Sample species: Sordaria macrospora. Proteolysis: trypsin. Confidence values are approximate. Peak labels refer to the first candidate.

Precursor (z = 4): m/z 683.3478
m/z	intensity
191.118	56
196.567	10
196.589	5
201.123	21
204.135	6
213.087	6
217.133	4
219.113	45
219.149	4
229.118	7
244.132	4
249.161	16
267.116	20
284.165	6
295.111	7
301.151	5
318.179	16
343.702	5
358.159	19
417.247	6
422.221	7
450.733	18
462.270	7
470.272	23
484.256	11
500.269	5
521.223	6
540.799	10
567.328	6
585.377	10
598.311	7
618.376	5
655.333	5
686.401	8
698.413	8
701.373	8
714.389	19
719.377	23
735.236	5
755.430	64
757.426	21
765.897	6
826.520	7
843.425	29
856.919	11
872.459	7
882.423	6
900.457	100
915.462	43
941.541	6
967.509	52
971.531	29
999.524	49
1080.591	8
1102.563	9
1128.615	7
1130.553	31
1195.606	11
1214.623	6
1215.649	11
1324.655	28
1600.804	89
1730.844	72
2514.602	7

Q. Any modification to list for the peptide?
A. No, there is none to report.

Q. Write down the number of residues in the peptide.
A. Length: 23 residues.

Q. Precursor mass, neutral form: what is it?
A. The m/z less the proton mass (1.00728), all multiplied by 4, is 2729.362 Da.

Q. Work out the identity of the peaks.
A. 191.118 is int(FA-CO); 201.123 is y2-NH3; 213.087 is int(PD); 219.113 is int(FA); 229.118 is int(DL); 267.116 is int(MY-CO); 284.165 is b5(2+); 295.111 is int(MY); 358.159 is int(IED); 422.221 is b7(2+); 450.733 is b8(2+); 462.270 is y4; 470.272 is b4; 484.256 is y8(2+); 500.269 is b9(2+); 521.223 is int(YIED); 540.799 is y9(2+); 567.328 is b5; 598.311 is y10(2+); 618.376 is y5; 714.389 is b6; 719.377 is y12(2+); 755.430 is y6; 843.425 is b7; 872.459 is a8; 882.423 is b15(2+); 900.457 is b8; 967.509 is y8; 971.531 is a9; 999.524 is b9; 1080.591 is y9; 1102.563 is a10; 1130.553 is b10; 1195.606 is y10; 1324.655 is y11; 1600.804 is y13

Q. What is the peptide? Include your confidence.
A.
1) ARIEPFEGVMYIEDLPDHRPFAK | 0.99